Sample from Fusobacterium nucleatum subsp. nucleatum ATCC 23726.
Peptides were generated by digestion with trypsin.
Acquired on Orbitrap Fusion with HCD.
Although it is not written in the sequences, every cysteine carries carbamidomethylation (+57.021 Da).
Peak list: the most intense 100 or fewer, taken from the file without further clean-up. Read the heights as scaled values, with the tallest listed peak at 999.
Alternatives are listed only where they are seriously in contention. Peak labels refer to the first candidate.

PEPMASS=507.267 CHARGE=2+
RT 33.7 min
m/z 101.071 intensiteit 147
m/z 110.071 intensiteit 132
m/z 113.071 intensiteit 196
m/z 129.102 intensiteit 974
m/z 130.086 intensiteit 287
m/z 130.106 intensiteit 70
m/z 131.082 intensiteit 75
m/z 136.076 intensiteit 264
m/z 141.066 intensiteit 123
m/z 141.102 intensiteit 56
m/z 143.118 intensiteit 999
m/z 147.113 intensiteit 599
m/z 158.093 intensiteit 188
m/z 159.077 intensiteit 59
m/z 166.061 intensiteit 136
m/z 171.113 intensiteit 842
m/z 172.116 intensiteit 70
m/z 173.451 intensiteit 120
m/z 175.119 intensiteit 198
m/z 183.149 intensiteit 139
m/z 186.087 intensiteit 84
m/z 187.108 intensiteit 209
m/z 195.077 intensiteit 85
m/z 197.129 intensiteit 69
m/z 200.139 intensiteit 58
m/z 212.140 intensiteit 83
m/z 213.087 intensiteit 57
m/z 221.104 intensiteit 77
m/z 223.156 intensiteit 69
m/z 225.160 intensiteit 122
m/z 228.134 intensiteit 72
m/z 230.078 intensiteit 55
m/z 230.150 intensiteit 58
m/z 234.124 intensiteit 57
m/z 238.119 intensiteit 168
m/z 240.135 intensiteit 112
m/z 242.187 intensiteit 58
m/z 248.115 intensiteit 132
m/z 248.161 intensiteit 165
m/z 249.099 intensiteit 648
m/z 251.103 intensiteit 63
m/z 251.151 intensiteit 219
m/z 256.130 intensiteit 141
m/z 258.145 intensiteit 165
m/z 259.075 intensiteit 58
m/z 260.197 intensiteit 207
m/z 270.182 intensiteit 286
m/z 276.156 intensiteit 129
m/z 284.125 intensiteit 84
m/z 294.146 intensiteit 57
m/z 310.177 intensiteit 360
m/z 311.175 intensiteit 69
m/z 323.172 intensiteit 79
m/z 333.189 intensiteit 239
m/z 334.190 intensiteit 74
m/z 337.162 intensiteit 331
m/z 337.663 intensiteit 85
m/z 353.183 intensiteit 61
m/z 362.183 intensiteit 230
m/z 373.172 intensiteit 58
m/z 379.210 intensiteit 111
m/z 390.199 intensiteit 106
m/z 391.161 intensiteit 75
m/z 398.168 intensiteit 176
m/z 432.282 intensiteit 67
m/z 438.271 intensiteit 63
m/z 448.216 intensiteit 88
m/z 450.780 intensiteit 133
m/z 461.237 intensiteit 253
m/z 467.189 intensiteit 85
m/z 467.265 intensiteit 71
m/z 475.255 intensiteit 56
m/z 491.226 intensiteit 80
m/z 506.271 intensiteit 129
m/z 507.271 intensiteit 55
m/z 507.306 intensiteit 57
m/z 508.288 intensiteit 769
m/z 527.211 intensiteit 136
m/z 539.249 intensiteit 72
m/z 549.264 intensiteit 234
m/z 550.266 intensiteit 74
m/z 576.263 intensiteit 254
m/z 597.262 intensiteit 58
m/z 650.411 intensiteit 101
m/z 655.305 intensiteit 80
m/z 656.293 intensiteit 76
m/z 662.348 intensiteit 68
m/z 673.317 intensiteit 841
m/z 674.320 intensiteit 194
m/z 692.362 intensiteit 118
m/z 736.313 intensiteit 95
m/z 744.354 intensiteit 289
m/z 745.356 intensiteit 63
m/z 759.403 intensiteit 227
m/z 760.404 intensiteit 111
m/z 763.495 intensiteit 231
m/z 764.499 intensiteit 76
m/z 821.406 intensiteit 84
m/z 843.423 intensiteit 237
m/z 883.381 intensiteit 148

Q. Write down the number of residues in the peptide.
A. The peptide has 10 residues.

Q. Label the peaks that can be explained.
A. 129.10 is y1-H2O, 130.09 is y1-NH3, 130.11 is y1-H2O M+1, 143.12 is a2, 147.11 is y1, 171.11 is b2, 172.12 is b2 M+1, 242.19 is a3, 258.15 is y2-H2O, 270.18 is b3, 276.16 is y2, 284.13 is internal APN(+0.98), 337.16 is y6 2+, 337.66 is y6 2+ M+1, 373.17 is y3-NH3, 390.20 is y3, 398.17 is internal PN(+0.98)AN, 438.27 is b5, 461.24 is y4, 507.27 is parent 2+, 527.21 is internal PN(+0.98)ANE, 576.26 is y5, 655.31 is y6-H2O, 656.29 is y6-NH3, 673.32 is y6, 674.32 is y6 M+1, 744.35 is y7, 745.36 is y7 M+1, 843.42 is y8

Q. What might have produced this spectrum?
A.
#1 AVVAPN(+0.98)ANEK: 98%

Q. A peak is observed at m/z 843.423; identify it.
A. m/z 843.423 is y8: the last 8 residues (VAPNANEK), charge 1+.

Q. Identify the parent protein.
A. Aspartate--tRNA ligase (aspS, Q8RGJ4), residues 326 to 335.

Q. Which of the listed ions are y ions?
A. y1, y2, y3, y4, y5, y6, y7 and y8.